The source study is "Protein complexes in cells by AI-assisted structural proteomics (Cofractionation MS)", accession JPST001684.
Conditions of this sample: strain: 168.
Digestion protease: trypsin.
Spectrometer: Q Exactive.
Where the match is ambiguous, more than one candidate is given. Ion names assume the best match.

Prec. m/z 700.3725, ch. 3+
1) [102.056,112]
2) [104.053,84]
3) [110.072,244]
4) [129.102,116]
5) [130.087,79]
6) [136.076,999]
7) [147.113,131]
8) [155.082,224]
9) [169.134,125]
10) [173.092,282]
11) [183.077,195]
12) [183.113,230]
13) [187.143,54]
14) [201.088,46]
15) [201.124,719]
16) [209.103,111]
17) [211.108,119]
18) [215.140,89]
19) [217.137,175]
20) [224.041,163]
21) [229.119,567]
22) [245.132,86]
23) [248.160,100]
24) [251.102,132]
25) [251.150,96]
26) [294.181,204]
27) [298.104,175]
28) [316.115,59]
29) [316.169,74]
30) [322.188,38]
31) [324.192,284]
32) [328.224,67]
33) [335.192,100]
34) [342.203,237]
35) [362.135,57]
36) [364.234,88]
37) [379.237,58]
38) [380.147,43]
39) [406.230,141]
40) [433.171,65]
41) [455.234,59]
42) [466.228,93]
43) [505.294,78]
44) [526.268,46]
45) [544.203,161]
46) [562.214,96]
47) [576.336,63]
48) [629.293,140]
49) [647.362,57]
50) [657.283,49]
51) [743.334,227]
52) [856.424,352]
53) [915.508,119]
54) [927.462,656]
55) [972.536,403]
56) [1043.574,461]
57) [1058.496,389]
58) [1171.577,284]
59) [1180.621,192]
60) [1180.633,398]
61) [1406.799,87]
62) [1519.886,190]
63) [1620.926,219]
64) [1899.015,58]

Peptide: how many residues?
Length: 20 residues.

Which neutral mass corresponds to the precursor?
Mass (neutral) 2098.096 Da, computed as (m/z − 1.00728) × 3.

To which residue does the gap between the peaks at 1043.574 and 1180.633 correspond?
The gap comes to 137.059. The residue that fits is histidine (H), residue mass 137.059.

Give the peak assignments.
a1 = 102.06, imm. H = 110.07, y1-H2O = 129.10, y1-NH3 = 130.09, imm. Y = 136.08, y1 = 147.11, int. GP = 155.08, a2 = 173.09, b2-H2O = 183.08, int. TL-CO = 187.14, b2 = 201.09, int. HA = 209.10, int. TL = 215.14, y2 = 248.16, int. LH = 251.15, b3-H2O = 298.10, b3 = 316.12, int. LHA = 322.19, int. TLL = 328.22, y3 = 335.19, int. DYT-H2O = 362.14, int. LLH = 364.23, int. DYT = 380.15, y4 = 406.23, y5 = 505.29, b5-H2O = 562.21, y6 = 576.34, y13++ = 647.36, y9 = 915.51, y10 = 972.54, y11 = 1043.57, y12 = 1180.63, y14 = 1406.80, y15 = 1519.89, y16 = 1620.93, y18 = 1899.02

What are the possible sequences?
EADYTLLLHAGPEIAVASTK, probability 99%

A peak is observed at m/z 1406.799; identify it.
m/z 1406.799 = y14; the last 14 residues (LLHAGPEIAVASTK), charge 1+.

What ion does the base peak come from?
m/z 136.076 is labelled imm. Y, which refers to the immonium ion of tyrosine.

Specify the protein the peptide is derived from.
Glutamine--fructose-6-phosphate aminotransferase [isomerizing] (glmS, P0CI73), residues 381 to 400.